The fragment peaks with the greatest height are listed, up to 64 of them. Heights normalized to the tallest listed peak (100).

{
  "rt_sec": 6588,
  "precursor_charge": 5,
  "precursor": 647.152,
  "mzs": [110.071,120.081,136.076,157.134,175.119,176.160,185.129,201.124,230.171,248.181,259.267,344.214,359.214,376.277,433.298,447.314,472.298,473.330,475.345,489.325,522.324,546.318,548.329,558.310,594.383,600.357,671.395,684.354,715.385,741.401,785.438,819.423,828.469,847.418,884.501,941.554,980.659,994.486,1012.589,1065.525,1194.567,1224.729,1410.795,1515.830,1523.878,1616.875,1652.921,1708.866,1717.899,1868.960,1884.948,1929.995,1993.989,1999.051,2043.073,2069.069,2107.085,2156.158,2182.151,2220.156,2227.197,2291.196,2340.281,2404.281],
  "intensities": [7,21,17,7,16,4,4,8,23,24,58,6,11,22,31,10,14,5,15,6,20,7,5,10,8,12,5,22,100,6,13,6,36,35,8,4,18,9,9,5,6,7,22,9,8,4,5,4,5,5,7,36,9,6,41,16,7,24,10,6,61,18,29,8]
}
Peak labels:
mz,ion
110.07,immonium H
175.12,y(1)
230.17,tag ion
359.21,b(1)
472.30,b(2)
600.36,b(3)
715.39,b(4)
828.47,b(5)
941.55,b(6)
980.66,y(6)
1012.59,b(7)
1224.73,y(8)
1410.80,y(10)
1515.83,b(12)-CH4SO
1523.88,y(11)
1652.92,y(12)
1708.87,b(13)
1930.00,y(15)-CH4SO
1993.99,y(15)
2043.07,y(16)-CH4SO
2107.09,y(16)
2156.16,y(17)-CH4SO
2220.16,y(17)
2227.20,y(18)-CH4SO
2291.20,y(18)
2340.28,y(19)-CH4SO
2404.28,y(19)
Assignment: (tmt)-ELQDIIAILGM(ox)DELGEEDK(tmt)LVVHR with a sodium ion in place of a proton (+21.982 Da); the site is not settled
Estimated confidence: high
Other contenders: none in contention
Observed mass: 3230.724 Da

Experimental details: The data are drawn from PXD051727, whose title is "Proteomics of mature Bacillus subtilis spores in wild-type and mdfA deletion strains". Sample: Bacillus subtilis PY79. Experimental condition: strain: PY79; material: mature spores; extract: high pH reversed-phase peptide fraction; fraction: 4. Protease used: trypsin. Recorded on Orbitrap Fusion.